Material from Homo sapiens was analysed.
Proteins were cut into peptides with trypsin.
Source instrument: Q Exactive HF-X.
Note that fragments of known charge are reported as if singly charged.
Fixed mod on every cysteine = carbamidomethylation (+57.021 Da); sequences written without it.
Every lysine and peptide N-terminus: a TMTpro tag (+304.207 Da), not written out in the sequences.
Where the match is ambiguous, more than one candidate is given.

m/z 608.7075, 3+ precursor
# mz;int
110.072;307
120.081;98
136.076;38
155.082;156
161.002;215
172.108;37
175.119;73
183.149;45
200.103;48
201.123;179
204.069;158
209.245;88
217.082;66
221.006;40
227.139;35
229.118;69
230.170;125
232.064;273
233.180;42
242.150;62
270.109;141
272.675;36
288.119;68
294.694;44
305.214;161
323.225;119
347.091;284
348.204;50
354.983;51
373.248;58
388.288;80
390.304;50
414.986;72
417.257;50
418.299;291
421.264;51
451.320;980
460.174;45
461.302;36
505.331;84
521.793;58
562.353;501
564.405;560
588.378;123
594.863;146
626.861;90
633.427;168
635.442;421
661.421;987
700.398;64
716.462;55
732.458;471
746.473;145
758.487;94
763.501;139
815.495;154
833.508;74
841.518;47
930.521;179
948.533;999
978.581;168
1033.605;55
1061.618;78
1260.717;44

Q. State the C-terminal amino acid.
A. The residue is lysine (K).

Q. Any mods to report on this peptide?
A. None.

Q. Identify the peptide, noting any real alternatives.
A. ISGVATDIQALK (prob. 99%)

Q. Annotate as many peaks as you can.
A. 451.320 -> y(1); 564.405 -> y(2); 635.442 -> y(3); 763.501 -> y(4); 418.299 -> b(1); 505.331 -> b(2); 562.353 -> b(3); 661.421 -> b(4); 732.458 -> b(5); 833.508 -> b(6); 948.533 -> b(7); 1061.618 -> b(8); 1260.717 -> b(10); 746.473 -> y(4)-NH3; 815.495 -> b(6)-H2O; 930.521 -> b(7)-H2O; 390.304 -> a(1); 633.427 -> a(4); 172.108 -> int. QA-CO; 200.103 -> int. QA; 201.123 -> int. DI-CO; 217.082 -> int. TD; 229.118 -> int. DI; 242.150 -> int. IQ; 270.109 -> int. ATD-H2O; 288.119 -> int. ATD; 305.214 -> cleaved tag

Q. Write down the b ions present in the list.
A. b1, b2, b3, b4, b5, b6, b7, b8 and b10.